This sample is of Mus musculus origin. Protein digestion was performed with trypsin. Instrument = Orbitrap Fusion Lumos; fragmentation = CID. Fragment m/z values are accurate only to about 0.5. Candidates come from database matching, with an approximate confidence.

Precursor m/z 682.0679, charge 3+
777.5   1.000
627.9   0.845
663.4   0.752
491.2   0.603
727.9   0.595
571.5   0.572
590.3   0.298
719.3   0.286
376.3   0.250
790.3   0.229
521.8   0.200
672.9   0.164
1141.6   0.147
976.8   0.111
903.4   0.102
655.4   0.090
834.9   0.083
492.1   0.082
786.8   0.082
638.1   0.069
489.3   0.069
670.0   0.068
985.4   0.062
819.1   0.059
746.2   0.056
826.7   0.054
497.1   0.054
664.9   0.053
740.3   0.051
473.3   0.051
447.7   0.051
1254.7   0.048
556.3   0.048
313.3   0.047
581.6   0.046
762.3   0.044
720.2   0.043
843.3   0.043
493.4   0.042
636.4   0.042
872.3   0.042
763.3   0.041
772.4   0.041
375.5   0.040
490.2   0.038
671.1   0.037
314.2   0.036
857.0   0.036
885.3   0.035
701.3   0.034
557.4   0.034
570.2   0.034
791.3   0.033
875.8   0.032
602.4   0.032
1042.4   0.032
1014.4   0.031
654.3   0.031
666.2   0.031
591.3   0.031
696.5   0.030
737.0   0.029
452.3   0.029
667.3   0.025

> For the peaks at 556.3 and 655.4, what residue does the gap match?
The match is valine (V): gap 99.1, residue mass 99.1.

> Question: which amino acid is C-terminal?
K, lysine.

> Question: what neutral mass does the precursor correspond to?
The m/z less the proton mass (1.00728), all multiplied by 3, is 2043.182 Da.

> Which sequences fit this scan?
{"(tmt)-AAAIVGC(cam)IGVIAEVDK(tmt)": 0.99}

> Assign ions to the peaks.
376.3 [y(1)]; 491.2 [y(2)]; 492.1 [y(2) 13C]; 556.3 [b(4)]; 571.5 [b(10)^2]; 590.3 [y(3)]; 591.3 [y(3) 13C]; 627.9 [b(11)^2]; 655.4 [b(5)]; 663.4 [b(12)^2]; 701.3 [y(4)-H2O]; 719.3 [y(4)]; 720.2 [y(4) 13C]; 727.9 [b(13)^2]; 772.4 [y(5)-H2O]; 777.5 [b(14)^2]; 790.3 [y(5)]; 791.3 [y(5) 13C]; 834.9 [b(15)^2]; 903.4 [y(6)]; 985.4 [b(8)]; 1141.6 [b(10)]; 1254.7 [b(11)]